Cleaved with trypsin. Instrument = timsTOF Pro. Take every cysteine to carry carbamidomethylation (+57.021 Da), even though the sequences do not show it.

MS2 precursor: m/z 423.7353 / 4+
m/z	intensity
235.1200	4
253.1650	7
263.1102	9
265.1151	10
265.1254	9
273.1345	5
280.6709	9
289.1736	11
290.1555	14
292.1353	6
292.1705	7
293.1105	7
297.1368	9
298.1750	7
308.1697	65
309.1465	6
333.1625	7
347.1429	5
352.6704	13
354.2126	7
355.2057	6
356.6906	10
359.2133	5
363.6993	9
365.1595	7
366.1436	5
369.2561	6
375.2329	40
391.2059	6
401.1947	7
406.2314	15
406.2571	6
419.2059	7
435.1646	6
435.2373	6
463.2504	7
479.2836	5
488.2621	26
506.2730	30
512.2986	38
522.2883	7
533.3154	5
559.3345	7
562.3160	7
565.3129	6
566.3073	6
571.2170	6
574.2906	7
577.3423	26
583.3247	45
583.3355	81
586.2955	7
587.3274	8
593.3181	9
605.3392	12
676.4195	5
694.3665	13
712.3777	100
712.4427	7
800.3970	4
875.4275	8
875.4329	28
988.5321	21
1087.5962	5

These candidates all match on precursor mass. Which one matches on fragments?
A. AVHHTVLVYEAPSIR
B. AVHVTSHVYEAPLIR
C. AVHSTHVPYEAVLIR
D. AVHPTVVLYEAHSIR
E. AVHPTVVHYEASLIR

Final answer: D, AVHPTVVLYEAHSIR.

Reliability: 0.99
Peaks accounted for: 235.12 is internal HP; 290.16 is b3-H2O; 292.17 is y5++; 298.18 is internal PTV; 308.17 is b3; 356.69 is y6++; 375.23 is y3; 435.24 is internal VHPT; 488.26 is b5-H2O; 506.27 is b5; 512.30 is y4; 565.31 is y5-H2O; 566.31 is y5-NH3; 583.34 is y5; 587.33 is b6-H2O; 605.34 is b6; 694.37 is y6-H2O; 712.38 is y6; 875.43 is y7; 988.53 is y8; 1087.60 is y9